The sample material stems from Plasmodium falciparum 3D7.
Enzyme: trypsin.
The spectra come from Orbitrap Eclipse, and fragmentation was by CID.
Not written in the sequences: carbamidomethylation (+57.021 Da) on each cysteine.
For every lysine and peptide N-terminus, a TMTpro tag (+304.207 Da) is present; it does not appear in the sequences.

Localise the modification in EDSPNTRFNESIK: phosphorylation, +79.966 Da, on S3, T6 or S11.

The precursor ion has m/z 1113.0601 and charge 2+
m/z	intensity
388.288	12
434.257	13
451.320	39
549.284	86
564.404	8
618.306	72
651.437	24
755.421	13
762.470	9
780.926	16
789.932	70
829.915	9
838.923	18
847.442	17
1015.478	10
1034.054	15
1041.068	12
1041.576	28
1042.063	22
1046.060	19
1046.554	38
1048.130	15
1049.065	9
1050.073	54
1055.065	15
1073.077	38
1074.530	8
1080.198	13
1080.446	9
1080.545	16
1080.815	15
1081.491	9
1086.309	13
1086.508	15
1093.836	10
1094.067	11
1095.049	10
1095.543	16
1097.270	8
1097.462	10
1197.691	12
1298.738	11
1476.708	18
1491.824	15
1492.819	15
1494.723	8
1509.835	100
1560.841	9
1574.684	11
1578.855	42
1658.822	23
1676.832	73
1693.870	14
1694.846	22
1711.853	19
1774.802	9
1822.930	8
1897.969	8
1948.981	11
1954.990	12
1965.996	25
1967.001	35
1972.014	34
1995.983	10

So it is S3: EDS[Phospho]PNTRFNESIK. The modification must be on S3, not on T6, to fit y10^2+ at 755.421, y8 at 1298.738 and y10 at 1509.835. The evidence from y3 at 651.437, y10^2+ at 755.421 and y10 at 1509.835 fits S3 and not S11.

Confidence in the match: 99%
Fragment ions: 451.320 -> y1 +K, 564.404 -> y2 +I, 651.437 -> y3 +S, 1197.691 -> y7, 1298.738 -> y8 +T, 1509.835 -> y10 +PN, 755.421 -> y10^2+, 1676.832 -> y11 +S[Phospho], 838.923 -> y11^2+, 434.257 -> b1 +E, 549.284 -> b2 +D, 1574.684 -> b10, 1774.802 -> b12 +SI, 762.470 -> y4-18, 1491.824 -> y10-18, 1492.819 -> y10-17, 1578.855 -> y11-98, 1658.822 -> y11-18, 789.932 -> y11-98^2+, 829.915 -> y11-18^2+, 1693.870 -> y12-98, 847.442 -> y12-98^2+, 618.306 -> b3-98, 1476.708 -> b10-98